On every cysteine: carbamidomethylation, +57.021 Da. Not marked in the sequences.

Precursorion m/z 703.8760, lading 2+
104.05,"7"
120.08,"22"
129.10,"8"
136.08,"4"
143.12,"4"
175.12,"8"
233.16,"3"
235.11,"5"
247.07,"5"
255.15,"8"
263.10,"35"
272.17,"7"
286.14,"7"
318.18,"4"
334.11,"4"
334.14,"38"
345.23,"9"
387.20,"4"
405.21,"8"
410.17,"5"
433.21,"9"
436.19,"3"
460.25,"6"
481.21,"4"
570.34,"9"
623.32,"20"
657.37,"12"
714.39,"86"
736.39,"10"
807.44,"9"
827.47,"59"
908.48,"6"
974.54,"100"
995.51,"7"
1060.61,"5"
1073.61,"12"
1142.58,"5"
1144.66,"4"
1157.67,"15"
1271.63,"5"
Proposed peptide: FDAVFIGSGAGLPR
Match confidence: 99%
Modified residues: none | Calculated monoisotopic mass: 1405.7354 Da | Intensity explained: 74% | Backbone bonds with an ion: 9 of 13 | Protein match: NADPH-dependent glutamate synthase (sudA, A0A0B7GTF1) | Protein positions: 265-278 | Observed mass: 1405.737 Da | Residues the ladder does not order: F1-D2, G9-L12
Peaks accounted for: 175.12 (y1), 272.17 (y2), 570.34 (y6), 657.37 (y7), 714.39 (y8), 827.47 (y9), 974.54 (y10), 1073.61 (y11), 263.10 (b2), 334.14 (b3), 433.21 (b4), 255.15 (y2-NH3), 235.11 (a2), 405.21 (a4), 286.14 (DAV internal), 318.18 (AVF internal), 120.08 (imm. F)
Probable second peptide in the scan: MDSMDEKEFSTALYDVAR (3+, m/z 703.32): 247.07 (b2), 334.11 (b3), 345.23 (y3), 460.25 (y4), 623.32 (y5), 736.39 (y6), 807.44 (y7), 908.48 (y8), 995.51 (y9), 1142.58 (y10), 1271.63 (y11)

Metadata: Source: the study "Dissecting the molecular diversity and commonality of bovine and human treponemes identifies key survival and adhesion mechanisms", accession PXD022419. Proteins were proteolysed with trypsin. MS instrument: Q Exactive.